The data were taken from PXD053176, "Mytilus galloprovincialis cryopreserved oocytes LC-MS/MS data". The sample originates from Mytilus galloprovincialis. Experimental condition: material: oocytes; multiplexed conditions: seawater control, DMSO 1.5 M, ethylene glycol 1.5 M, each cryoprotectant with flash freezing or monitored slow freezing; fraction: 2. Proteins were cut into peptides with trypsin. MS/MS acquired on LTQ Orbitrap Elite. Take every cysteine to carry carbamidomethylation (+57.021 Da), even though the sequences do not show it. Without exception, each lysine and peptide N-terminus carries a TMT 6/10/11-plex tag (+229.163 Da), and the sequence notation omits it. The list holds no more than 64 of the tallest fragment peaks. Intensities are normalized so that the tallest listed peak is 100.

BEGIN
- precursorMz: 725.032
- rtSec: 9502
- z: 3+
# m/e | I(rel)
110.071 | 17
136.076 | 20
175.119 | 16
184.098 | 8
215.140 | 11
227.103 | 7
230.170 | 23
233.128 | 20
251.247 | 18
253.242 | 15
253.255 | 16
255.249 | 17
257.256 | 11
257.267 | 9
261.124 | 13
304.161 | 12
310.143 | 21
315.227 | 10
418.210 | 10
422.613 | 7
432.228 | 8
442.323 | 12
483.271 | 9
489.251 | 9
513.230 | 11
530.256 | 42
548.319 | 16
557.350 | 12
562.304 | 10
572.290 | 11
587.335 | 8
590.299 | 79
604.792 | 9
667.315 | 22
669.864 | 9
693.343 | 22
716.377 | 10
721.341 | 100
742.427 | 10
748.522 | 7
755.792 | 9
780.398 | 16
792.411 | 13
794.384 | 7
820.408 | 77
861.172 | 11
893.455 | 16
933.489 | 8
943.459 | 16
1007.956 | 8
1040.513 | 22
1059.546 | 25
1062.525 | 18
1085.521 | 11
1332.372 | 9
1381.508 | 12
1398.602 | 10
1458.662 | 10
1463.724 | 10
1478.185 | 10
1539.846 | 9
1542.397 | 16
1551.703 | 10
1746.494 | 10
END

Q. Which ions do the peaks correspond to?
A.
  110.071 H immonium
  136.076 Y immonium
  175.119 y1
  227.103 int PE
  230.170 whole tag
  233.128 int PY-CO
  261.124 int PY
  304.161 y2
  432.228 b2
  489.251 b3
  513.230 y4-NH3
  530.256 y4
  562.304 a4
  572.290 b4-H2O
  590.299 b4
  667.315 y5
  693.343 a5
  721.341 b5
  780.398 y6
  792.411 a6
  820.408 b6
  933.489 b7
  943.459 y7
  1040.513 y8
  1062.525 b8

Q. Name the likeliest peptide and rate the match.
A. SDGTMVLEAPYLHPEER (confident)